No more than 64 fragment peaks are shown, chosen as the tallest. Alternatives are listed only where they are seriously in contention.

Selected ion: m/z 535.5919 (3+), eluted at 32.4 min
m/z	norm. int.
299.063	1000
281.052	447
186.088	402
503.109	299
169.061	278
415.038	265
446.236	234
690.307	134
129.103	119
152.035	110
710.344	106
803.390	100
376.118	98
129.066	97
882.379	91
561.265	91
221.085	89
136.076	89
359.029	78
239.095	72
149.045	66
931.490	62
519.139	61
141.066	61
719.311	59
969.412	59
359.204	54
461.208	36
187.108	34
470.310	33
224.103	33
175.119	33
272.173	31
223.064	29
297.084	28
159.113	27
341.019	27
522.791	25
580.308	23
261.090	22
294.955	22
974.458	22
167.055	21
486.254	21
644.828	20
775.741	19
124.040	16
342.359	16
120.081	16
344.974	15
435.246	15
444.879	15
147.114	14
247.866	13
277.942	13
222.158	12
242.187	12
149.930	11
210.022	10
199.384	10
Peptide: GQMEDIKLEDSSPR (prob. 99%)
Mods: none; Formula: C65H109N19O26S; Theoretical neutral mass: 1603.7512 Da; Error: +1.7 ppm; Source protein: TBC1 domain family member 9 (TBC1D9, Q6ZT07); Position in protein: 1128-1141; Taxon: Homo sapiens; Measured neutral mass: 1603.754 Da; Order not fixed by the main ion series: G1-Q2
Peak identities: {"b2": 186.088, "b2-NH3": 169.061, "y4": 446.236, "y6": 690.307, "y12 2+": 710.344, "y7": 803.390, "int. MED": 376.118, "y5": 561.265, "y8": 931.490, "y3": 359.204, "y1": 175.119, "y2": 272.173, "y9 2+": 522.791, "y10 2+": 580.308, "int. EDIK": 486.254, "y11 2+": 644.828}

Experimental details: The sample material stems from Homo sapiens. Fragmented by HCD.